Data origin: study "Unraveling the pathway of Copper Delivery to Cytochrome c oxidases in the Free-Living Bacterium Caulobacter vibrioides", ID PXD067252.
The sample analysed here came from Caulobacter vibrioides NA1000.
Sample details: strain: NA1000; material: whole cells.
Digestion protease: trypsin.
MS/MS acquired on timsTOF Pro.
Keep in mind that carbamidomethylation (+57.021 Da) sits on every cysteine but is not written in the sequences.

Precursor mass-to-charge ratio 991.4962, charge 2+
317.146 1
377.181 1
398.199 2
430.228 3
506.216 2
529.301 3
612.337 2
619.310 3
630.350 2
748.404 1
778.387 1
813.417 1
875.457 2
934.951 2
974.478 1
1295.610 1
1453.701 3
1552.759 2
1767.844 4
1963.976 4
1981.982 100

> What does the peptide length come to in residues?
The peptide has 19 residues.

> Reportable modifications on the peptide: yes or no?
No modification to report.

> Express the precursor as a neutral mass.
Neutral mass: 1980.978 Da; formula: (m/z − 1.00728) × 2.

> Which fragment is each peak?
377.181 = y3, 506.216 = y4, 619.310 = y5, 875.457 = y7, 1295.610 = y11, 1453.701 = y13, 1552.759 = y14, 1767.844 = y17, 934.951 = y18(2+), 430.228 = b5, 529.301 = b6, 630.350 = b7, 612.337 = b7-H2O, 1981.982 = parent, 317.146 = TSGA internal

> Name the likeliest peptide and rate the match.
ITSGAVTGGFSEQKLESDR
Estimated probability: 0.99

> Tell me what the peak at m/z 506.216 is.
m/z 506.216 is labelled y4, which refers to the last 4 residues (ESDR), charge 1+.

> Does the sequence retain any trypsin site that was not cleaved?
n = 1; after K14.